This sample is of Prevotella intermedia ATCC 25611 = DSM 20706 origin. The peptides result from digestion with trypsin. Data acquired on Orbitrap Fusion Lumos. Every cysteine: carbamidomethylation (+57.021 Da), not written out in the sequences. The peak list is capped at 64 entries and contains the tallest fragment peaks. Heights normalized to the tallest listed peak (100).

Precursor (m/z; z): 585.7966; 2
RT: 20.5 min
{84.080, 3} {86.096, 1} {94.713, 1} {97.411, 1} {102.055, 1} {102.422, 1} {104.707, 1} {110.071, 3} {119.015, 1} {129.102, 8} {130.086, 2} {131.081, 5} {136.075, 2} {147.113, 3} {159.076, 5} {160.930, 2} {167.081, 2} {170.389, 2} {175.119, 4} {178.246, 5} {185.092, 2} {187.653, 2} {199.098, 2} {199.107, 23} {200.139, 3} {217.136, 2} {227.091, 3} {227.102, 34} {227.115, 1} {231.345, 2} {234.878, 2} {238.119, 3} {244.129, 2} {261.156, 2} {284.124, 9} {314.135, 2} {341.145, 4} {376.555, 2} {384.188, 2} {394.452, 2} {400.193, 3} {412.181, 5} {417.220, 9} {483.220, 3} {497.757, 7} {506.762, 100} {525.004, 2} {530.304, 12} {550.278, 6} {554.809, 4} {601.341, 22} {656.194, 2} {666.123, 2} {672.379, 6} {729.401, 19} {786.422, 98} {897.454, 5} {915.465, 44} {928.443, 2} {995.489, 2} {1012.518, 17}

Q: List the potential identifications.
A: ASPEGGAALNQR
Confidence: 0.99

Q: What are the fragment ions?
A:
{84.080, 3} [n/a] {86.096, 1} [imm. L/I] {94.713, 1} [n/a] {97.411, 1} [n/a] {102.055, 1} [imm. E] {102.422, 1} [n/a] {104.707, 1} [n/a] {110.071, 3} [n/a] {119.015, 1} [n/a] {129.102, 8} [n/a] {130.086, 2} [n/a] {131.081, 5} [a2] {136.075, 2} [n/a] {147.113, 3} [n/a] {159.076, 5} [b2] {160.930, 2} [n/a] {167.081, 2} [int. SP-H2O] {170.389, 2} [n/a] {175.119, 4} [y1] {178.246, 5} [n/a] {185.092, 2} [int. SP] {187.653, 2} [n/a] {199.098, 2} [n/a] {199.107, 23} [int. PE-CO] {200.139, 3} [n/a] {217.136, 2} [n/a] {227.091, 3} [n/a] {227.102, 34} [int. PE] {227.115, 1} [n/a] {231.345, 2} [n/a] {234.878, 2} [n/a] {238.119, 3} [b3-H2O] {244.129, 2} [n/a] {261.156, 2} [n/a] {284.124, 9} [int. PEG] {314.135, 2} [int. SPE] {341.145, 4} [int. PEGG] {376.555, 2} [n/a] {384.188, 2} [n/a] {394.452, 2} [n/a] {400.193, 3} [y3-NH3] {412.181, 5} [int. PEGGA] {417.220, 9} [y3] {483.220, 3} [int. PEGGAA] {497.757, 7} [y10-H2O++] {506.762, 100} [y10++] {525.004, 2} [n/a] {530.304, 12} [y4] {550.278, 6} [y11++] {554.809, 4} [n/a] {601.341, 22} [y5] {656.194, 2} [n/a] {666.123, 2} [n/a] {672.379, 6} [y6] {729.401, 19} [y7] {786.422, 98} [y8] {897.454, 5} [y9-H2O] {915.465, 44} [y9] {928.443, 2} [n/a] {995.489, 2} [y10-NH3] {1012.518, 17} [y10]

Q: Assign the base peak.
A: m/z 506.762 represents y10++, namely the last 10 residues (PEGGAALNQR), charge 2+.

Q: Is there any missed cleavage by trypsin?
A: The peptide contains none.

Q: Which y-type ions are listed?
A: y1, y3, y4, y5, y6, y7, y8, y9, y10 and y11.

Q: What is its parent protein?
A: OmpA family protein (CTM50_12445, A0A2D3NE96), residues 313 to 324 (not unique: other genes encoding it, 7).